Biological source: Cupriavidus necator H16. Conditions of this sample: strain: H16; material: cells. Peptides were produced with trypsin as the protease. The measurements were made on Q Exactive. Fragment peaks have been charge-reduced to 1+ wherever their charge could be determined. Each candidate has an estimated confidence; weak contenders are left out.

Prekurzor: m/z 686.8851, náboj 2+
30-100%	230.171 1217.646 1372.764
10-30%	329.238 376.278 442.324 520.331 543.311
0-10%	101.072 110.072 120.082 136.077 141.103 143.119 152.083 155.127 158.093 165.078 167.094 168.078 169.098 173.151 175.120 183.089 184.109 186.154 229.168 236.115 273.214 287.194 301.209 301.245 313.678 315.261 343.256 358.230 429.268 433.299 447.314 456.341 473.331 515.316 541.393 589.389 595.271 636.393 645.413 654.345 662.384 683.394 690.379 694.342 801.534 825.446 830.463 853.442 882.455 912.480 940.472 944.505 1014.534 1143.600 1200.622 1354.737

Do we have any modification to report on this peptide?
Yes, the peptide has a TMT 6/10/11-plex tag on the N-terminus and a TMT 6/10/11-plex tag on K9.

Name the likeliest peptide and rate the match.
* (+229.16)-GAANFYSGK(+229.16)	near certain

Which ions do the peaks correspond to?
376.278 = y1, 433.299 = y2, 520.331 = y3, 683.394 = y4, 830.463 = y5, 944.505 = y6, 287.194 = b1, 358.230 = b2, 429.268 = b3, 543.311 = b4, 690.379 = b5, 853.442 = b6, 940.472 = b7, 515.316 = a4, 662.384 = a5, 825.446 = a6, 912.480 = a7, 1372.764 = precursor, 120.082 = Imm-F, 136.077 = Imm-Y, 230.171 = whole tag